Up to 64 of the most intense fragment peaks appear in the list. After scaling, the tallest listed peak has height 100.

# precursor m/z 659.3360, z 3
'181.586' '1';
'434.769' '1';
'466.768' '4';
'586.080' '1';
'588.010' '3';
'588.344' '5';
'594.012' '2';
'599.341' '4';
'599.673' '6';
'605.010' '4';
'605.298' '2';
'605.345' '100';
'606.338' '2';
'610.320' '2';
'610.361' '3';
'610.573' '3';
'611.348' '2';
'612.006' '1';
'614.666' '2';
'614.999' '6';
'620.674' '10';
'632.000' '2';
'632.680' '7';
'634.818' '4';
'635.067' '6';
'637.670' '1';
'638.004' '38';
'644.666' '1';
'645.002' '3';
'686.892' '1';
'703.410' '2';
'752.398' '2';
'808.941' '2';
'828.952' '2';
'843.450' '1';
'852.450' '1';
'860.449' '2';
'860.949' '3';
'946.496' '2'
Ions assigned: 466.768 [b4-H3PO4++]; 638.004 [parent-CH4SO+++]; 686.892 [y10-H3PO4++]; 703.410 [y6]; 752.398 [b9-H3PO4++]; 808.941 [b10-H3PO4++]; 852.450 [b11-H3PO4++]; 946.496 [y8]
Proposed peptide: [TMT6plex]-EM[Oxidation]K[TMT6plex]S[Phospho]NENTIISR, 0.90
Elemental formula: C73[13C]8H141N20[15N]2O30PS; Error: +0.5 ppm; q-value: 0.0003; Taxon: Plasmodium falciparum; Observed mass: 1974.986 Da; Order not shown by the fragments: E1-S4, N5-E6, N7-R12

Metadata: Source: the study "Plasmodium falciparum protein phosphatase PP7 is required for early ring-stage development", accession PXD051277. In terms of species, the sample is from Plasmodium falciparum 3D7. Recorded for this sample: strain: 3D7 DiCre PP7-HA:loxP; material: schizonts (saponin-lysed parasite pellet); medium: RPMI 1640 with Albumax II in human erythrocytes; extract: SMOAC phosphopeptide enrichment, basic reversed-phase fractionation; tmt channels: vehicle (DMSO) vs rapamycin-induced PP7 disruption, 5 each; fraction: fraction 4. Protein digestion was performed with trypsin. The fragmentation method was CID, and the measurements were made on Orbitrap Eclipse.